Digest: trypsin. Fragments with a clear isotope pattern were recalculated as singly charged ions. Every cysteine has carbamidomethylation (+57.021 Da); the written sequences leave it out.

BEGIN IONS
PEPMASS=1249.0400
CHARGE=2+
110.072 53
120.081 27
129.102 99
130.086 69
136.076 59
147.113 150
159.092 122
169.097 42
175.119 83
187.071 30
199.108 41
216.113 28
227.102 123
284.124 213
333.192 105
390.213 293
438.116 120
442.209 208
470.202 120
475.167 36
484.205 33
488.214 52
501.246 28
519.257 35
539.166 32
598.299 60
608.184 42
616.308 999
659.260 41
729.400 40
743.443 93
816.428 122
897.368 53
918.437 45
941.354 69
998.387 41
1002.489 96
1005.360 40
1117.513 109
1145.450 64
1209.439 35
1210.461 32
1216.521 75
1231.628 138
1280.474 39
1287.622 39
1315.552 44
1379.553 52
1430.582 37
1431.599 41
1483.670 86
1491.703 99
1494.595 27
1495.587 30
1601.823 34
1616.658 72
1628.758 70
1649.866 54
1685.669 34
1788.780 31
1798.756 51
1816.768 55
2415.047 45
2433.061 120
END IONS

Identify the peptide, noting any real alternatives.
#1 CFMTSQNHGFAVDADSLPEGWK (highly likely)

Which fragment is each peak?
imm H = 110.072, imm F = 120.081, y1-H2O = 129.102, y1-NH3 = 130.086, y1 = 147.113, imm W = 159.092, internal-DA = 187.071, internal-PE-CO = 199.108, internal-PE = 227.102, internal-PEG = 284.124, y2 = 333.192, y3 = 390.213, internal-PEGW = 470.202, y4-H2O = 501.246, y4 = 519.257, y5-H2O = 598.299, y5 = 616.308, y6 = 729.400, y7 = 816.428, y9 = 1002.489, y10 = 1117.513, b10 = 1210.461, y12 = 1287.622, y14 = 1491.703, y15 = 1628.758

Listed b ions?
b10.

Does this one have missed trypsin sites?
No missed sites.